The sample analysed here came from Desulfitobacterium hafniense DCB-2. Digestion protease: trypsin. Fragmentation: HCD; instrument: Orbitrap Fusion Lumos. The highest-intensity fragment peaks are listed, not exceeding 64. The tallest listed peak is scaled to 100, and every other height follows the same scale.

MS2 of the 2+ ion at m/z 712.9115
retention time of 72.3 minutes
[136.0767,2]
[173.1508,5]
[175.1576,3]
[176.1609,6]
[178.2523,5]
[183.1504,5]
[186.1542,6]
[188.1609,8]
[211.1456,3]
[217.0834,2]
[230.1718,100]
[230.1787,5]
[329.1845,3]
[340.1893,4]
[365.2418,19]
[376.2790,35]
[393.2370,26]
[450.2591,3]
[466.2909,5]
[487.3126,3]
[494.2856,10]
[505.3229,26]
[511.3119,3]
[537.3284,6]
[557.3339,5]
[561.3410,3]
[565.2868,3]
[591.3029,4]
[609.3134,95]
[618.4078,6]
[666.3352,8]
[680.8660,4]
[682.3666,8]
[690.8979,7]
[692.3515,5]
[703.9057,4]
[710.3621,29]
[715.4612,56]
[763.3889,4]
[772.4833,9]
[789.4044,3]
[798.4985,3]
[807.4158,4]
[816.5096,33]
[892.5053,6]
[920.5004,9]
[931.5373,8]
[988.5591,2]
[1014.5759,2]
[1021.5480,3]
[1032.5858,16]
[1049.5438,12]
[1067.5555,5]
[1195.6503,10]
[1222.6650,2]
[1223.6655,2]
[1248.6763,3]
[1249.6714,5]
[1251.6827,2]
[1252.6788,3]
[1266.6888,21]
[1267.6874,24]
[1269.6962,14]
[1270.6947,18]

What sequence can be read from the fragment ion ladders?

In neutral form, the 2+ precursor at m/z 712.9115 has a mass of 1423.808 Da.

y series | from C-terminus | start H2O + H+ (19.018):
y1 376.2790: +357.2612 = K(+229.16)
y2 505.3229: +129.0439 = E
y3 618.4078: +113.0849 = L/I
y4 715.4612: +97.0534 = P
y5 816.5096: +101.0484 = T
y6 931.5373: +115.0277 = D
y7 1032.5858: +101.0485 = T
Gap between the last y ion and the whole peptide (MH+): 392.23 = Y with the terminal +229.16

b ladder, read from the N-terminal end, beginning with a proton (1.007):
b1 393.2370: +392.2297 = Y with the terminal +229.16
b2 494.2856: +101.0486 = T
b3 609.3134: +115.0278 = D
b4 710.3621: +101.0487 = T
b5 807.4158: +97.0537 = P
b6 920.5004: +113.0846 = L/I
b7 1049.5438: +129.0434 = E
Remaining mass between the last b ion and MH+ - H2O: 357.26 = K(+229.16)

[TMT6plex]-YTDTPIEK[TMT6plex] is the matched peptide, and its calculated mass is 1423.796 Da. The mass differences alone cannot distinguish L from I.

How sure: 99%
Labelled peaks: {"376.28": "y1 +K[TMT6plex]", "505.32": "y2 +E", "618.41": "y3 +I", "715.46": "y4 +P", "816.51": "y5 +T", "931.54": "y6 +D", "1032.59": "y7 +T", "393.24": "b1 +[TMT6plex]-Y", "494.29": "b2 +T", "609.31": "b3 +D", "710.36": "b4 +T", "807.42": "b5 +P", "920.50": "b6 +I", "1049.54": "b7 +E", "487.31": "y2-H2O", "798.50": "y5-H2O", "1014.58": "y7-H2O", "591.30": "b3-H2O", "692.35": "b4-H2O", "789.40": "b5-H2O", "365.24": "a1", "466.29": "a2", "682.37": "a4", "892.51": "a6", "1021.55": "a7", "703.91": "parent-H2O(2+)", "183.15": "int(PI-CO)", "211.15": "int(PI)", "217.08": "int(TD)", "340.19": "int(PIE)", "136.08": "Imm-Y", "230.17": "whole tag"}